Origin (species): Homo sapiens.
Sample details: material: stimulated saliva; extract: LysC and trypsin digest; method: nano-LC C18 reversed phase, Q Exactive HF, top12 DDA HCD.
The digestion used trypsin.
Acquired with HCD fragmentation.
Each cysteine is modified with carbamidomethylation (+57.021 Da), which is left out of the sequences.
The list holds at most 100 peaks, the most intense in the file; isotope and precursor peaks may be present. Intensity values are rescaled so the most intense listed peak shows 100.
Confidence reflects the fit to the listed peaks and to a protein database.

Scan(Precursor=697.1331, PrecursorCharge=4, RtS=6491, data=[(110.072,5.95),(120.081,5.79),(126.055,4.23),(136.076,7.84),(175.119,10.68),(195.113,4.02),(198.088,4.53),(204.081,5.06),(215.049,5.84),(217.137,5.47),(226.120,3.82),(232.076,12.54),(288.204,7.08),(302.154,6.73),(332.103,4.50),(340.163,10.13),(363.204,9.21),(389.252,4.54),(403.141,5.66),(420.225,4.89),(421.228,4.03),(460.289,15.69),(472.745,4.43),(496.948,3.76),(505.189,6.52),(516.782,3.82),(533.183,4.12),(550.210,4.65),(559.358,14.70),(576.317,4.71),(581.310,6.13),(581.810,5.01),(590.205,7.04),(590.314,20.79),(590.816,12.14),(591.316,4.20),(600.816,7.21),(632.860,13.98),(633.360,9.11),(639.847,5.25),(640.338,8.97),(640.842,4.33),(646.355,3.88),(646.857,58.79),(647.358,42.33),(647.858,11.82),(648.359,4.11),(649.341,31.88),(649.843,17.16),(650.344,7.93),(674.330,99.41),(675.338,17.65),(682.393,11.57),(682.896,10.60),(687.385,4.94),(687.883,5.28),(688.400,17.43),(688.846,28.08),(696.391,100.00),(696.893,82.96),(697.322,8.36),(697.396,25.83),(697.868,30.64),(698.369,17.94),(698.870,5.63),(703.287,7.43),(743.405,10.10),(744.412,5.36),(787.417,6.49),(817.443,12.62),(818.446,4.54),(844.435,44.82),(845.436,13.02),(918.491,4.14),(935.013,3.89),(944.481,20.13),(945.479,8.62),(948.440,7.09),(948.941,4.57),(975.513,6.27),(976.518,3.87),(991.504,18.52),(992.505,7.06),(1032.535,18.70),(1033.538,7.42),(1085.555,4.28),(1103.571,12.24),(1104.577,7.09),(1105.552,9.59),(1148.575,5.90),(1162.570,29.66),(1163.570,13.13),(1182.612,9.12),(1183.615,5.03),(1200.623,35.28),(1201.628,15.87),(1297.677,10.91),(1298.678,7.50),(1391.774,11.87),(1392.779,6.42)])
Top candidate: KRHLHCISFLVPPPAGGTEEVATIR - 99%
Mods: only the fixed ones
Elemental formula: C124H201N37O34S
Bonds covered: 16 of 24
Source protein: Alpha-2-macroglobulin-like protein 1 (A2ML1, A8K2U0)
Residues: 73-97
Precursor neutral mass: 2784.503 Da
Fragment matches: Imm-H at 110.07, Imm-F at 120.08, y1 at 175.12, int. PP at 195.11, int. PAG at 226.12, y2 at 288.20, int. PPPA at 363.20, y3 at 389.25, int. PPPAG at 420.23, y4 at 460.29, b12 3+ at 496.95, b8 2+ at 516.78, y5 at 559.36, b9-H2O 2+ at 581.31, b9-H2O 2+ iso1 at 581.81, b9 2+ at 590.31, b9 2+ iso1 at 590.82, b9 2+ iso2 at 591.32, y12 2+ at 600.82, y13-H2O 2+ at 640.34, y13-H2O 2+ iso1 at 640.84, b10 2+ at 646.86, b10 2+ iso1 at 647.36, b10 2+ iso2 at 647.86, b10 2+ iso3 at 648.36, y13 2+ at 649.34, y13 2+ iso1 at 649.84, y13 2+ iso2 at 650.34, b11-H2O 2+ at 687.39, b11-NH3 2+ at 687.88, y6 at 688.40, y7 at 817.44, y7 iso1 at 818.45, y8 at 918.49, y9 at 975.51, y9 iso1 at 976.52, y11-H2O at 1085.56, y11 at 1103.57, y11 iso1 at 1104.58, y12 at 1200.62, y12 iso1 at 1201.63, y13 at 1297.68, y13 iso1 at 1298.68, b11 at 1391.77, b11 iso1 at 1392.78